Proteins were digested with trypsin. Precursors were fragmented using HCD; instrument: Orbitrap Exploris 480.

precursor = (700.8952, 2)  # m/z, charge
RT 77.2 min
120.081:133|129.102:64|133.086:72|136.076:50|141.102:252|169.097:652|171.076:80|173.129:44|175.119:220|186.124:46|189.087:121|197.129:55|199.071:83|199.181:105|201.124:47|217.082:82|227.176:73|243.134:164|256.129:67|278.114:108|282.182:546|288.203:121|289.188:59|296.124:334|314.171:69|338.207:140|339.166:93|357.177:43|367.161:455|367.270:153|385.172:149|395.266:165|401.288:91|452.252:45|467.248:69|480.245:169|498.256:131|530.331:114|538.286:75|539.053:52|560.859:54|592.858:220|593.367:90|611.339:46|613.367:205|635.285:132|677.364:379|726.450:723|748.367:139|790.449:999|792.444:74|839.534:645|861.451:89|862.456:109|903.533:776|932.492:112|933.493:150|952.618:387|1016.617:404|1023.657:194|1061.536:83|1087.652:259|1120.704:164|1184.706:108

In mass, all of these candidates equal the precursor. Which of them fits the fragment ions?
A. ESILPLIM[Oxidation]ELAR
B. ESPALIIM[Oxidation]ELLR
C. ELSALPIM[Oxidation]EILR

B, namely ESPALIIM[Oxidation]ELLR.

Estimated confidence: 99%
Peak labels: 175.119 (y1) | 288.203 (y2) | 401.288 (y3) | 530.331 (y4) | 677.364 (y5) | 790.449 (y6) | 903.533 (y7) | 1016.617 (y8) | 1087.652 (y9) | 1184.706 (y10) | 592.858 (y10++) | 217.082 (b2) | 385.172 (b4) | 498.256 (b5) | 611.339 (b6) | 613.367 (y5-CH4SO) | 726.450 (y6-CH4SO) | 839.534 (y7-CH4SO) | 952.618 (y8-CH4SO) | 1023.657 (y9-CH4SO) | 1120.704 (y10-CH4SO) | 560.859 (y10-CH4SO++) | 199.071 (b2-H2O) | 296.124 (b3-H2O) | 367.161 (b4-H2O) | 480.245 (b5-H2O) | 189.087 (a2) | 357.177 (a4) | 141.102 (internal PA-CO) | 169.097 (internal PA) | 199.181 (internal LI-CO) | 227.176 (internal LI) | 243.134 (internal EL) | 256.129 (internal SPA) | 282.182 (internal PAL) | 395.266 (internal PALI)